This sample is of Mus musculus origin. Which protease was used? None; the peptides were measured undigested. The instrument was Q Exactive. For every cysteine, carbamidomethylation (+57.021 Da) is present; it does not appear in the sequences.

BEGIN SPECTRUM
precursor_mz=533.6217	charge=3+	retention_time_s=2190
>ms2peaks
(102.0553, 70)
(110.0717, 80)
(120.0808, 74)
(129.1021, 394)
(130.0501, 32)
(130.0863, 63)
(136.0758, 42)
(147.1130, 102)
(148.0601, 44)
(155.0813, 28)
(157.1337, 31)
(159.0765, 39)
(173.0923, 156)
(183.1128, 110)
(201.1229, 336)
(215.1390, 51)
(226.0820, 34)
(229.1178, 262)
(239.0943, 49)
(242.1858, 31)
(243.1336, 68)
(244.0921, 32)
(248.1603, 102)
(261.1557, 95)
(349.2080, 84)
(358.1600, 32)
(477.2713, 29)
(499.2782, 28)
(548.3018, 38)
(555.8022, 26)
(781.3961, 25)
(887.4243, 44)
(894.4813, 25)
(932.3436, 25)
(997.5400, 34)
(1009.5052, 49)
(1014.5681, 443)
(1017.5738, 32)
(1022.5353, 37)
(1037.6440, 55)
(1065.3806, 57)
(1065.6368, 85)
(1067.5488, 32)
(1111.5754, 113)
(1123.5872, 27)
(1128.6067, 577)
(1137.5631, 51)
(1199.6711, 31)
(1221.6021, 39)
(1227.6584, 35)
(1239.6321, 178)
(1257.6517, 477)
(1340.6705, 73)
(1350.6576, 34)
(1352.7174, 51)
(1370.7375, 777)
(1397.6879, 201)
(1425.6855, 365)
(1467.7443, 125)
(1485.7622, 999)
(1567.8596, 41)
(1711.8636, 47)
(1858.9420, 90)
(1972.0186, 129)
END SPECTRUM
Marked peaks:
147.1130: y1 +K
248.1603: y2 +T
349.2080: y3 +T
477.2713: y4 +Q
548.3018: y5 +A
1014.5681: y9
1128.6067: y10 +N
1257.6517: y11 +E
1370.7375: y12 +I
1485.7622: y13 +D
229.1178: b2 +ID
129.1021: y1-H2O
130.0863: y1-NH3
997.5400: y9-NH3
499.2782: y9-NH3²⁺
1111.5754: y10-NH3
555.8022: y10-H2O²⁺
1239.6321: y11-H2O
1352.7174: y12-H2O
1467.7443: y13-H2O
201.1229: a2
215.1390: int IE-CO
226.0820: int EN-H2O
243.1336: int IE
244.0921: int EN
358.1600: int DIE
102.0553: imm(E)
First choice: IDIENPNRVAQTTK
Estimated probability: 0.99
Mods: none | Explained intensity: 69% | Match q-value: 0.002 | Protein match: 28 kDa heat- and acid-stable phosphoprotein (Pdap1, Q3UHX2) | Order not fixed by the main ion series: P6-V9